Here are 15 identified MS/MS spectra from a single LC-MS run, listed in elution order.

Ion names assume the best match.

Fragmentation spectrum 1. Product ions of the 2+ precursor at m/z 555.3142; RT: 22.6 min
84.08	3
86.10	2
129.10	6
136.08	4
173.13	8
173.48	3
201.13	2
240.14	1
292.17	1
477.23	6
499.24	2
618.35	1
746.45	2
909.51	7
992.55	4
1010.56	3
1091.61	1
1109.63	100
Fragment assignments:
618.35: y5
746.45: y6 +K
909.51: y7 +Y
201.13: b2 +SL
992.55: b8
173.13: a2
1109.63: p
84.08: imm(K-NH3)
86.10: imm(L/I)
136.08: imm(Y)
Peptide: SLYKDKEKV
Confidence: 99%
Close rivals: nothing close
Molecular formula: C50H84N12O16 | Species: Homo sapiens | Stretches of unproven order: S1-L2, D5-K8

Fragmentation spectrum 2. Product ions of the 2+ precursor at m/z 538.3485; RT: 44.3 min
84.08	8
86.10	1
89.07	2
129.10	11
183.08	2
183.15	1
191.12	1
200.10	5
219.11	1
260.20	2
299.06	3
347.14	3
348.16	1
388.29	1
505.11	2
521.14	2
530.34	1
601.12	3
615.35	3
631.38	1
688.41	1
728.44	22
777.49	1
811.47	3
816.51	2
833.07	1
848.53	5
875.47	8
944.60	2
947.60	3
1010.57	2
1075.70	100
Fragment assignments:
260.20: y2 +KL
388.29: y3 +K
777.49: y6 +FEI
848.53: y7 +A
947.60: y8 +V
688.41: b6
816.51: b7 +K
944.60: b8 +K
1075.70: p
84.08: imm(K-NH3)
86.10: imm(L/I)
Peptide: KVAFEIKKL
Confidence: 90%
Close rivals: nothing close
Molecular formula: C52H90N12O12 | Species: Homo sapiens | Stretches of unproven order: F4-I6
Likely co-fragmented peptide: AQM[Oxidation]PTIERL (2+, m/z 537.79): b2 200.10, b3 347.14, y4 530.34, y5 631.38, y6 728.44, y7 875.47

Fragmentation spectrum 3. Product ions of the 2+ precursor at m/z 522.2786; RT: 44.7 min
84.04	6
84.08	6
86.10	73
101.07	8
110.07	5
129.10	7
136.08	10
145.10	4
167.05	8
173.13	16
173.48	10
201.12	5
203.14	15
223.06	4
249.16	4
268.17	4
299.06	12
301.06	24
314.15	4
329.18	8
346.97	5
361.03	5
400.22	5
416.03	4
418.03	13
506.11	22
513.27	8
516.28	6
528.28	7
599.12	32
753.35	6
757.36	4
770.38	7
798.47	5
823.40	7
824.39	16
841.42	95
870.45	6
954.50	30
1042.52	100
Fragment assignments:
203.14: y2 +LA
516.28: y6
201.12: b2 +SL
329.18: b3 +Q
400.22: b4 +A
528.28: b5 +Q
770.38: b8 +NGA
841.42: b9 +A
954.50: b10 +L
753.35: b8-NH3
823.40: b9-H2O
824.39: b9-NH3
173.13: a2
513.27: p-H2O^2
314.15: AQN internal
84.04: imm(Q-NH3)
86.10: imm(L/I)
101.07: imm(Q)
Peptide: SLQAQNGAALA
Confidence: 99%
Close rivals: nothing close
Molecular formula: C43H74N14O16 | Species: Homo sapiens | Stretches of unproven order: S1-L2, N6-A8

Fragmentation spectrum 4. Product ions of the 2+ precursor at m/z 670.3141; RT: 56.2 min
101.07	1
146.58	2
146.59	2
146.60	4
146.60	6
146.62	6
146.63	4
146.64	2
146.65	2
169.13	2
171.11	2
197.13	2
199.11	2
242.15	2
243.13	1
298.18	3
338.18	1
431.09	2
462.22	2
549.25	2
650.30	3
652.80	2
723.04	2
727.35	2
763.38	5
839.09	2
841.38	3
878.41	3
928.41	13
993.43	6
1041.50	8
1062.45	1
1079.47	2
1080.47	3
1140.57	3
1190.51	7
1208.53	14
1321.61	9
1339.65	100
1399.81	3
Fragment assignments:
462.22: b3 +KM[Oxidation]W
549.25: b4 +S
650.30: b5 +T
763.38: b6 +I
878.41: b7 +D
993.43: b8 +D
1080.47: b9 +S
1208.53: b10 +Q
242.15: y2-H2O
243.13: y2-NH3
1062.45: b9-H2O
1190.51: b10-H2O
101.07: imm(Q)
Peptide: KM[Oxidation]WSTIDDSQI
Confidence: 99%
Close rivals: nothing close
Molecular formula: C57H90N14O21S | Species: Homo sapiens | Stretches of unproven order: K1-W3

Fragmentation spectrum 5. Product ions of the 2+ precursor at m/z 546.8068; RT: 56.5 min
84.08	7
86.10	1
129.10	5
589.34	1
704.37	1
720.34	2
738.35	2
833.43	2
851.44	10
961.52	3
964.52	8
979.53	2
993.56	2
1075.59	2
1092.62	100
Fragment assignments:
589.34: y5
704.37: y6 +D
851.44: y7 +F
964.52: y8 +L
961.52: b8
833.43: y7-H2O
1092.62: p
84.08: imm(K-NH3)
86.10: imm(L/I)
Peptide: KLFDRSVDL
Confidence: 99%
Close rivals: nothing close
Molecular formula: C49H81N13O15 | Species: Homo sapiens | Stretches of unproven order: R5-D8

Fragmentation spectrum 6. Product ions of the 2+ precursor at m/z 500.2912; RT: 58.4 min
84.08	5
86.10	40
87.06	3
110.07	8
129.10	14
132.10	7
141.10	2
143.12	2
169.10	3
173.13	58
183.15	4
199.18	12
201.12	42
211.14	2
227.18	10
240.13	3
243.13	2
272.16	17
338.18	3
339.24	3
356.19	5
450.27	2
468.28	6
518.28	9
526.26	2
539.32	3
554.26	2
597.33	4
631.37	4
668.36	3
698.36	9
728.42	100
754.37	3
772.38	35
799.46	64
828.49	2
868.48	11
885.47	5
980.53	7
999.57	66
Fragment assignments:
132.10: y1 +L
518.28: y4 +KEE
631.37: y5 +L
728.42: y6 +P
799.46: y7 +A
201.12: b2 +SL
272.16: b3 +A
868.48: b8
243.13: y2-H2O
173.13: a2
999.57: p
141.10: AP-CO internal
169.10: AP internal
183.15: PL-CO internal
211.14: PL internal
339.24: PLK internal
468.28: PLKE internal
597.33: PLKEE internal
84.08: imm(K-NH3)
86.10: imm(L/I)
Peptide: SLAPLKEEL
Confidence: 99%
Close rivals: nothing close
Molecular formula: C45H78N10O15 | Species: Homo sapiens | Stretches of unproven order: S1-L2, K6-E8

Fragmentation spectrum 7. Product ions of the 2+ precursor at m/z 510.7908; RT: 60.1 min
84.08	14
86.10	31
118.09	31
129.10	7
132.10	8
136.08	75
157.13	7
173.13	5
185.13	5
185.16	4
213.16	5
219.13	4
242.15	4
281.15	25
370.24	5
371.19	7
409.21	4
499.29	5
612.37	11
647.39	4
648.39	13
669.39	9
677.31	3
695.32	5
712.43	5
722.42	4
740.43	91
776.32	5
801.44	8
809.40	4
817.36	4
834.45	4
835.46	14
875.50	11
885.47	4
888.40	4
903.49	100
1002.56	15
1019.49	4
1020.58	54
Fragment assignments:
118.09: y1 +V
281.15: y2 +Y
409.21: y4 +GA
370.24: b3 +KLQ
499.29: b4 +E
612.37: b5 +L
669.39: b6 +G
740.43: b7 +A
903.49: b8 +Y
722.42: b7-H2O
885.47: b8-H2O
712.43: a7
875.50: a8
1020.58: p
242.15: LQ internal
371.19: LQE internal
84.08: imm(K-NH3)
86.10: imm(L/I)
136.08: imm(Y)
Peptide: KLQELGAYV
Confidence: 99%
Close rivals: nothing close
Molecular formula: C47H77N11O14 | Species: Homo sapiens | Stretches of unproven order: K1-Q3

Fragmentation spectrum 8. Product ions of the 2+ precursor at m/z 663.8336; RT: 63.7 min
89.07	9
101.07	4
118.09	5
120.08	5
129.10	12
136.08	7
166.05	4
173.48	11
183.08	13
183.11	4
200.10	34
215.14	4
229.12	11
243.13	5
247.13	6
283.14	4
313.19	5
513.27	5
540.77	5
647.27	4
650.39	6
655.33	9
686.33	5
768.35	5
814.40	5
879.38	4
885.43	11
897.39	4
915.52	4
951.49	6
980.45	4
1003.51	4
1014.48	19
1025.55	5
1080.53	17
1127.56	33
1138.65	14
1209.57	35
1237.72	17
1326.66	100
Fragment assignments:
118.09: y1 +V
247.13: y2 +E
814.40: y6
885.43: y7 +A
1014.48: y8 +E
1127.56: y9 +I
200.10: b2 +AQ
313.19: b3 +I
513.27: b5 +EA
951.49: b8 +KFY
1080.53: b9 +E
540.77: b9^2
1209.57: b10 +E
229.12: y2-H2O
183.08: b2-NH3
655.33: p-NH3^2
1326.66: p
215.14: IE-CO internal
243.13: IE internal
101.07: imm(Q)
120.08: imm(F)
136.08: imm(Y)
Peptide: AQIEAKFYEEV
Confidence: 99%
Close rivals: nothing close
Molecular formula: C61H91N13O20 | Species: Homo sapiens | Stretches of unproven order: A1-Q2, K6-Y8

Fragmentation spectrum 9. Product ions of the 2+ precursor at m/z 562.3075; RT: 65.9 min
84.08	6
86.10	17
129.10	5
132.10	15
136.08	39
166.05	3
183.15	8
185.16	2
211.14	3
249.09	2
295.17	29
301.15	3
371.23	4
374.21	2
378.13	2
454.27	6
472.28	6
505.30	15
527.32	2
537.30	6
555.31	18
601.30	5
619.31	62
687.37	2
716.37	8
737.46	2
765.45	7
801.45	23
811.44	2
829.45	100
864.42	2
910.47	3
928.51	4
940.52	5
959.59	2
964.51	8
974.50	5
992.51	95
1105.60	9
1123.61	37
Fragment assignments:
132.10: y1 +L
295.17: y2 +Y
505.30: y4 +PL
371.23: b3 +KLE
472.28: b4 +T
619.31: b5 +M[Oxidation]
716.37: b6 +P
829.45: b7 +L
992.51: b8 +Y
864.42: y7-H2O
454.27: b4-H2O
555.31: b5-CH4SO
601.30: b5-H2O
301.15: b5-H2O^2
765.45: b7-CH4SO
811.44: b7-H2O
928.51: b8-CH4SO
974.50: b8-H2O
801.45: a7
964.51: a8
1123.61: p
183.15: PL-CO internal
211.14: PL internal
249.09: TM[Oxidation] internal
374.21: PLY internal
378.13: ETM[Oxidation] internal
84.08: imm(K-NH3)
86.10: imm(L/I)
136.08: imm(Y)
Peptide: KLETM[Oxidation]PLYL
Confidence: 99%
Close rivals: nothing close
Molecular formula: C52H86N10O15S | Species: Homo sapiens | Stretches of unproven order: K1-E3

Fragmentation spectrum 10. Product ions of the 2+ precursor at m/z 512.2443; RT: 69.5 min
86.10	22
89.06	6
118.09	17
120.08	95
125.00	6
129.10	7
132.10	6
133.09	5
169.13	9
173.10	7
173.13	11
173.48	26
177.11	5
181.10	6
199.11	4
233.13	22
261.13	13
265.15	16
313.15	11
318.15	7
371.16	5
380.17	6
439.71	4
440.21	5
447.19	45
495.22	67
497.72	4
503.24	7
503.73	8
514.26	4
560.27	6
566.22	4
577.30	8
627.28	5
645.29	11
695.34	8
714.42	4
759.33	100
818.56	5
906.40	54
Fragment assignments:
118.09: y1 +V
265.15: y2 +F
577.30: y5 +PTN
261.13: b2 +M[Oxidation]I
318.15: b3 +G
447.19: b4 +E
645.29: b6 +PT
759.33: b7 +N
906.40: b8 +F
560.27: y5-NH3
627.28: b6-H2O
695.34: b7-CH4SO
233.13: a2
503.24: p-H2O^2
503.73: p-NH3^2
181.10: PT-H2O internal
199.11: PT internal
313.15: PTN internal
86.10: imm(L/I)
120.08: imm(F)
Peptide: M[Oxidation]IGEPTNFV
Confidence: 99%
Close rivals: nothing close
Molecular formula: C45H70N10O15S | Species: Homo sapiens | Stretches of unproven order: M1-I2, P5-T6

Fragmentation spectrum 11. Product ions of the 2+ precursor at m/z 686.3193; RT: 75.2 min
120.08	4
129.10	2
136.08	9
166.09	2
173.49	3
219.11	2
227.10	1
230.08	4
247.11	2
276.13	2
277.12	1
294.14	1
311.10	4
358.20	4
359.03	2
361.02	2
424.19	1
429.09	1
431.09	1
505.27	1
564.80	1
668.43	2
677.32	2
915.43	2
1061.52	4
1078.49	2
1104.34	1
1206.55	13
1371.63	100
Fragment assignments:
166.09: y1 +F
294.14: y2 +Q
1061.52: y8
311.10: b2 +YM[Oxidation]
424.19: b3 +L
915.43: b7
1078.49: b8 +Y
1206.55: b9 +Q
276.13: y2-H2O
277.12: y2-NH3
247.11: b2-CH4SO
677.32: p-H2O^2
1371.63: p
120.08: imm(F)
136.08: imm(Y)
Peptide: YM[Oxidation]LEKSFYQF
Confidence: 99%
Close rivals: nothing close
Molecular formula: C66H90N12O18S | Species: Homo sapiens | Stretches of unproven order: Y1-M2, E4-F7

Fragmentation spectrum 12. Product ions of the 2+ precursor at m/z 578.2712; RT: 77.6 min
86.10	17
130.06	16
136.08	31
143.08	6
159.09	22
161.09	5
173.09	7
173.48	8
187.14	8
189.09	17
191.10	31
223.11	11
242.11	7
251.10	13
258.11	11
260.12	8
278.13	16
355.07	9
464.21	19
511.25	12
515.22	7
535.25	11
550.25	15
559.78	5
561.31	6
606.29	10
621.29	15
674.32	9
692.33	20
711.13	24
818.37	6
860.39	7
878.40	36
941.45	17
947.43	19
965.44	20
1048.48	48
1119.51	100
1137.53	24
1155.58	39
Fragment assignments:
191.10: y2 +TA
278.13: y3 +S
464.21: y4 +W
535.25: y5 +A
606.29: y6 +A
251.10: b2 +YS
550.25: b5 +LGE
621.29: b6 +A
692.33: b7 +A
878.40: b8 +W
965.44: b9 +S
173.09: y2-H2O
260.12: y3-H2O
674.32: b7-H2O
860.39: b8-H2O
947.43: b9-H2O
1048.48: b10-H2O
223.11: a2
143.08: AA internal
161.09: ST-CO internal
189.09: ST internal
258.11: GEA internal
86.10: imm(L/I)
136.08: imm(Y)
159.09: imm(W)
Peptide: YSLGEAAWSTA
Confidence: 99%
Close rivals: nothing close
Molecular formula: C52H74N12O18 | Species: Homo sapiens | Stretches of unproven order: Y1-S2, L3-E5, T10-A11

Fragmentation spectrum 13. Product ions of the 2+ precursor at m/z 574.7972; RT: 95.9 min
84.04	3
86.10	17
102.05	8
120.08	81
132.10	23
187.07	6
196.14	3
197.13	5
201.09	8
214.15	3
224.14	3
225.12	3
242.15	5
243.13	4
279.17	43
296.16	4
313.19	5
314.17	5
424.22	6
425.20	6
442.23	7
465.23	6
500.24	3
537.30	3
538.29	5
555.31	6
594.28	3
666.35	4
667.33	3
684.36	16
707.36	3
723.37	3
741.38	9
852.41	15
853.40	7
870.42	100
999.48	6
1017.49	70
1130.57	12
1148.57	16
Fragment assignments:
132.10: y1 +L
279.17: y2 +F
465.23: y4 +GE
594.28: y5 +E
707.36: y6 +L
242.15: b2 +QL
313.19: b3 +A
442.23: b4 +E
555.31: b5 +L
684.36: b6 +E
741.38: b7 +G
870.42: b8 +E
1017.49: b9 +F
224.14: b2-H2O
225.12: b2-NH3
296.16: b3-NH3
424.22: b4-H2O
425.20: b4-NH3
537.30: b5-H2O
538.29: b5-NH3
666.35: b6-H2O
667.33: b6-NH3
723.37: b7-H2O
852.41: b8-H2O
853.40: b8-NH3
999.48: b9-H2O
214.15: a2
187.07: EG internal
201.09: AE internal
243.13: EL internal
314.17: LAE internal
84.04: imm(E-H2O)
86.10: imm(L/I)
102.05: imm(E)
120.08: imm(F)
Peptide: QLAELEGEFL
Confidence: 99%
Close rivals: nothing close
Molecular formula: C52H81N11O18 | Species: Homo sapiens | Stretches of unproven order: Q1-L2

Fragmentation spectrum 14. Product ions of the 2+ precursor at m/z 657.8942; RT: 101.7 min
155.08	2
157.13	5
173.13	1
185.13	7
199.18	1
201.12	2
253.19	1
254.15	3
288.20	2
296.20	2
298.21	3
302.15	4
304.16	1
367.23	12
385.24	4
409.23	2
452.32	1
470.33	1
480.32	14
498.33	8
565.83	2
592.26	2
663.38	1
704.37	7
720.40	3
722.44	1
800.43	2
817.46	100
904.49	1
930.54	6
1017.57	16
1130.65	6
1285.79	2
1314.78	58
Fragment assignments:
288.20: y2 +RL
663.38: y5 +FVE
720.40: y6 +G
817.46: y7 +P
409.23: y7^2
930.54: y8 +I
1017.57: y9 +S
1130.65: y10 +L
565.83: y10^2
185.13: b2 +AL
298.21: b3 +L
385.24: b4 +S
498.33: b5 +I
800.43: y7-NH3
367.23: b4-H2O
480.32: b5-H2O
157.13: a2
470.33: a5
1314.78: p
155.08: PG internal
173.13: LS-CO internal
201.12: LS internal
302.15: PGF internal
304.16: GFV internal
Peptide: ALLSIPGFVERL
Confidence: 99%
Close rivals: nothing close
Molecular formula: C62H103N15O16 | Species: Homo sapiens | Stretches of unproven order: A1-L2, F8-E10, R11-L12

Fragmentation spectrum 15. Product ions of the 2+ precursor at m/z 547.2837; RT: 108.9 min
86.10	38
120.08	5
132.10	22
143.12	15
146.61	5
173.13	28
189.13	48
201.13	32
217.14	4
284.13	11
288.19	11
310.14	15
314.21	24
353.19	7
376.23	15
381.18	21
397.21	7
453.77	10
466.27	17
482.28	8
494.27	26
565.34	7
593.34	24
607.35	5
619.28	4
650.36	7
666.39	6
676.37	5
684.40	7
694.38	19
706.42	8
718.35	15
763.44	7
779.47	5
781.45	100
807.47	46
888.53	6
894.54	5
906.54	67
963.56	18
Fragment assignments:
132.10: y1 +L
376.23: y3 +PF
619.28: b5
718.35: b6 +V
86.10: imm(L/I)
120.08: imm(F)
Peptide: VQEDFVPFL
Confidence: 90%
Close rivals: nothing close
Molecular formula: C53H76N10O15 | Species: Homo sapiens | Stretches of unproven order: V1-F5, P7-F8

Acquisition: The specimen is from Homo sapiens. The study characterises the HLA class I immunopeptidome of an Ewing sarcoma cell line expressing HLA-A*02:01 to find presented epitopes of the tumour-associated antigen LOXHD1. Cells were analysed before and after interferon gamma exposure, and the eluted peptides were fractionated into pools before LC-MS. The sample: run type: fraction series; strain: SK-N-MC expressing HLA-A*02:01; material: cells; health: Ewing sarcoma; treatment: untreated; extract: HLA class I peptides (bb7.2 immunoprecipitation); fraction: 1. The peptides were analyzed without enzymatic digestion. Spectra were acquired on Orbitrap Fusion.